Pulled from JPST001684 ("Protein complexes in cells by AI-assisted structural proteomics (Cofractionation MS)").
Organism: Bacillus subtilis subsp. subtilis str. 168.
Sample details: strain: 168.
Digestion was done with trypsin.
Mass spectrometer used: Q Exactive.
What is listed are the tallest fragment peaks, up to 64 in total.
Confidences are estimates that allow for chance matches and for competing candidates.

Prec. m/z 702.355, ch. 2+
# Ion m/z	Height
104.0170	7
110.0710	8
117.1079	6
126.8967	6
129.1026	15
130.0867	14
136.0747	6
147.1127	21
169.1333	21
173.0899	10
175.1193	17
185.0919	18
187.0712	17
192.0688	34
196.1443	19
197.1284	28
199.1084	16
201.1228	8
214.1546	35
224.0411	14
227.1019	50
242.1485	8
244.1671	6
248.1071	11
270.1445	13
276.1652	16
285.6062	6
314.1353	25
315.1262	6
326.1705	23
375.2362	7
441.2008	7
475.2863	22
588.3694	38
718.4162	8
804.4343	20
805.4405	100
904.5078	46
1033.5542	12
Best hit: ADSPEVSETLVTR - confident
Chemical formula: C58H98N16O24
Matched intensity: 36%
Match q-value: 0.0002
Source protein: SPbeta prophage-derived uncharacterized protein YopT (yopT, O34498)
Position in protein: 20-32
Species: Bacillus subtilis
Measured neutral mass: 1402.695 Da
Peaks accounted for:
175.1193  y1
276.1652  y2
375.2362  y3
718.4162  y6
805.4405  y7
904.5078  y8
1033.5542  y9
187.0712  b2
314.1353  internal SPE
326.1705  internal PEV